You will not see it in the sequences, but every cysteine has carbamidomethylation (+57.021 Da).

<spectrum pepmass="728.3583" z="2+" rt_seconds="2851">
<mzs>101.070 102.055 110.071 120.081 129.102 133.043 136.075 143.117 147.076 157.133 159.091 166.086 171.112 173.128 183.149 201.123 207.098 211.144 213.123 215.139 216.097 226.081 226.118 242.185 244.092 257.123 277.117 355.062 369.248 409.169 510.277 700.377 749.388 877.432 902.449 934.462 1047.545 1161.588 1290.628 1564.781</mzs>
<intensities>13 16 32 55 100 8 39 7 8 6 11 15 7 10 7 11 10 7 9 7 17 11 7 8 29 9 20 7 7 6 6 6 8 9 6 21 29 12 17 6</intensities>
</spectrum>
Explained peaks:
y1: 166.086
y3: 409.169
b2: 242.185
b7: 749.388
b8: 877.432
b9: 934.462
b10: 1047.545
b11: 1161.588
b12: 1290.628
y2-H2O: 277.117
imm Q: 101.070
imm E: 102.055
imm F: 120.081
Sequence: LKGSFSEQGINEF - confident, 99%
Monoisotopic mass: 1454.7042 Da | Share of listed intensity explained: 37% | Bond coverage: 7 of 12 | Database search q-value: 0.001 | Species: Mus musculus | Residues whose order the peaks leave open: L1-K2, G3-E7

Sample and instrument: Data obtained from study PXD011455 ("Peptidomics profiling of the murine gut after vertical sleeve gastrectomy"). The sample derives from Mus musculus. No enzymatic digestion preceded the measurement of these peptides. For these measurements the instrument was Q Exactive.